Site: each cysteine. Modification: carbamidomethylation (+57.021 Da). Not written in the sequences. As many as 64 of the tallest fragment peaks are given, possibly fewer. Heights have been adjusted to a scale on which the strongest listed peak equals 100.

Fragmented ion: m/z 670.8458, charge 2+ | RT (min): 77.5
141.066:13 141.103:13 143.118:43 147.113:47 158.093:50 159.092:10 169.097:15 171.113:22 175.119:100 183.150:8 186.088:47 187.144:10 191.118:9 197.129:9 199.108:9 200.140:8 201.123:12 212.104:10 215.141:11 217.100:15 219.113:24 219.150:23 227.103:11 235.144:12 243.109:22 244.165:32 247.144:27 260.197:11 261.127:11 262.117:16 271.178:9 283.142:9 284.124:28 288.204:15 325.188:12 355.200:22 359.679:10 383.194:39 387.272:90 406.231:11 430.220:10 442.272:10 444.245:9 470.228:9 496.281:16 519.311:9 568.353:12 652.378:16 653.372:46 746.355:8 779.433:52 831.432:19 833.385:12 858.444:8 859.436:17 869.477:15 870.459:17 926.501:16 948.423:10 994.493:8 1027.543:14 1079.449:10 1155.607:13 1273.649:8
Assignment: NAGATFPYLTASK, probability 0.99
Calculated mass: 1339.6772 Da
Backbone bonds with an ion: 8 of 12
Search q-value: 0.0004
Protein's organism: Bombyx mori
Stretches of unproven order: N1-A2, P7-Y8, T10-S12
Identified fragments:
y1: 147.113
a2: 158.093
b2: 186.088
b3: 243.109
y4: 406.231
y5: 519.311
y7: 779.433
y8: 926.501
y9: 1027.543
y11: 1155.607

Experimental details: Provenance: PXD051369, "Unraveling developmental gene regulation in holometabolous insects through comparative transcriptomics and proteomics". Organism(s): Bombyx mori. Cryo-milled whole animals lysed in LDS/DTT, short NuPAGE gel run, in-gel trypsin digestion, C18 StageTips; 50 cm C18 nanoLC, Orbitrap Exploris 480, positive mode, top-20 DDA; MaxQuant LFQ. Experimental condition: material: whole animal; time: pupa, day 3 post-pupation; stage: pupa. The protein sample was treated with trypsin for digestion. Fragmentation was carried out by HCD, with Orbitrap Exploris 480 as the instrument.